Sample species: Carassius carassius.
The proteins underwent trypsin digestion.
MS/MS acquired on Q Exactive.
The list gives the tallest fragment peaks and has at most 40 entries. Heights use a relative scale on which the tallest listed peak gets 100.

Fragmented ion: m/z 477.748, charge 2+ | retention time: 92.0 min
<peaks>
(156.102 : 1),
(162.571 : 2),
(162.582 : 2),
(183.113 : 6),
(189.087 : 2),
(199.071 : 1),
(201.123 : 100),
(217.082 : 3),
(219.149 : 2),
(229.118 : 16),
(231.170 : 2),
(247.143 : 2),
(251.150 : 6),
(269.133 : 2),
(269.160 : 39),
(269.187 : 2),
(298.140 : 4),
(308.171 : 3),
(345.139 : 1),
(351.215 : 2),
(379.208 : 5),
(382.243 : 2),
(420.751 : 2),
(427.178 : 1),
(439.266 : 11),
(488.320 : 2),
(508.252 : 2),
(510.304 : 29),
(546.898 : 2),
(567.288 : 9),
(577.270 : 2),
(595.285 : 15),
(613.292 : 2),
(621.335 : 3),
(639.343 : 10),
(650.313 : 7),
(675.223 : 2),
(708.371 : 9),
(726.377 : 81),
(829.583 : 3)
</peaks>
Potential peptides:
- DLSEAGLHL (confidence 99%)
PTMs: none; Calculated monoisotopic mass: 953.4818 Da; Intensity explained: 83%; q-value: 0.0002
Peaks accounted for: {"y(2)": 269.160, "y(3)": 382.243, "y(4)": 439.266, "y(5)": 510.304, "y(6)": 639.343, "y(7)": 726.377, "b(2)": 229.118, "y(2)-H2O": 251.150, "y(6)-H2O": 621.335, "y(7)-H2O": 708.371, "b(3)-H2O": 298.140, "b(4)-H2O": 427.178, "a(2)": 201.123, "internal SE-CO": 189.087, "internal SE-H2O": 199.071, "internal SE": 217.082, "internal GLH": 308.171, "internal SEAG": 345.139, "internal AGLH": 379.208}